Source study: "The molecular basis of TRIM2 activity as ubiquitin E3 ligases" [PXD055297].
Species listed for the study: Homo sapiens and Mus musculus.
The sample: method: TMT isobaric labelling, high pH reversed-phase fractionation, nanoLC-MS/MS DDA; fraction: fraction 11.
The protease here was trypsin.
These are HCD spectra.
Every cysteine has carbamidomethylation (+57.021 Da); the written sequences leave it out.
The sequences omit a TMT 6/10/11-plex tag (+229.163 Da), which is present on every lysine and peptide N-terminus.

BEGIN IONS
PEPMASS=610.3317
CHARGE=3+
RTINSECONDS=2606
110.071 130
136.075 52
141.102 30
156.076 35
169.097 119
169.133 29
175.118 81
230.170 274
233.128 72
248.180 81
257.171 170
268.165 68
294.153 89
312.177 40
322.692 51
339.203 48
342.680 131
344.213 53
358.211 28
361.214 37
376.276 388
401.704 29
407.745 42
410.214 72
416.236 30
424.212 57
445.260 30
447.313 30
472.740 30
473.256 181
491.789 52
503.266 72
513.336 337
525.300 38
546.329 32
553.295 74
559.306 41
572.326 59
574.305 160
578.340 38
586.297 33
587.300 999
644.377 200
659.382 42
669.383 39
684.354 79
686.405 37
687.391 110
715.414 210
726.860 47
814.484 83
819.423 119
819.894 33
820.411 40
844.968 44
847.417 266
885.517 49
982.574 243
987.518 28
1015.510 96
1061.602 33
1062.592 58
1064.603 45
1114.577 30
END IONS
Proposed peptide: NENPYPAVAMHK [very high]
Elemental formula: C76[13C]8H131N19[15N]2O22S
Monoisotopic mass: 1827.9707 Da
Precursor error: +1.4 ppm
Bond coverage: 11 of 11
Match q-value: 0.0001
Assignments: imm H at 110.071; imm Y at 136.075; int(PA-CO) at 141.102; int(PA) at 169.097; whole tag at 230.170; y2^2 at 257.171; int(PAV) at 268.165; y3^2 at 322.692; int(PAVA) at 339.203; b1 at 344.213; y4^2 at 358.211; y1 at 376.276; y5^2 at 407.745; a2 at 445.260; b2 at 473.256; y7^2 at 491.789; y2 at 513.336; a3 at 559.306; b3 at 587.300; y3 at 644.377; b4 at 684.354; y4 at 715.414; y5 at 814.484; a5 at 819.423; b5 at 847.417; y6 at 885.517; y7 at 982.574; a7 at 987.518; b7 at 1015.510; b8 at 1114.577